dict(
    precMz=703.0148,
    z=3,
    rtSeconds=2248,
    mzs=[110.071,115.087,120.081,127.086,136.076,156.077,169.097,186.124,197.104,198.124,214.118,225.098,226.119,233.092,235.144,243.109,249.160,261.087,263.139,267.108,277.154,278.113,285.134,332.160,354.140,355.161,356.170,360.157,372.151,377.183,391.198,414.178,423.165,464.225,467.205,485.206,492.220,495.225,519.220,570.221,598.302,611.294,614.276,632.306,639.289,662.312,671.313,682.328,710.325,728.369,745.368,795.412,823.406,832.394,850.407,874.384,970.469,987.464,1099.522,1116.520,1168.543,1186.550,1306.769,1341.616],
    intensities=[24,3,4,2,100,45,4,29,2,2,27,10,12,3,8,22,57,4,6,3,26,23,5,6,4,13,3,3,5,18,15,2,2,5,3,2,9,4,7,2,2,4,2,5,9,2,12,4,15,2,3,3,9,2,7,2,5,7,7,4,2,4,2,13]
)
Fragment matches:
ion	m/z
Imm-Y	136.076
a2	249.160
y1	156.077
internal-NV-CO	186.124
internal-NV	214.118
b2	277.154
Imm-H	110.071
internal-YN	278.113
y2	243.109
internal-YNV	377.183
internal-PQEHFA	710.325
b3	391.198
internal-PQE	355.161
y11	1341.616
y11²⁺	671.313
internal-PQ	226.119
y2-H2O	225.098
internal-PQEH	492.220
internal-PQEHF	639.289
internal-VY-CO	235.144
y4	519.220
y8	987.464
y7	850.407
internal-VY	263.139
y3	372.151
y5	632.306
internal-HF	285.134
y9	1116.520
y3-H2O	354.140
Imm-F	120.081
internal-EH	267.108
internal-HFA	356.170
internal-PQ-CO	198.124
internal-EHF	414.178
y7-H2O	832.394
y10-NH3²⁺	614.276
y11-H2O²⁺	662.312
Possible peptides:
  IYNVYLPQEHFALFESH [99%]
PTMs: none | Elemental formula: C101H139N23O27 | Monoisotopic mass: 2106.0211 Da | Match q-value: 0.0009 | Measured neutral mass: 2106.023 Da | Termini: one end was not made by the enzyme

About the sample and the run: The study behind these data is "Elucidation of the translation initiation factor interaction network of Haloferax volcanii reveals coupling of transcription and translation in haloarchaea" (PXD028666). In terms of species, the sample is from Haloferax volcanii. Conditions of this sample: material: cytoplasmic extract, nickel affinity eluate; extract: His6-tag co-affinity isolation, tryptic digest. Cleavage enzyme: trypsin. Spectra from LTQ Orbitrap Velos, fragmentation method HCD.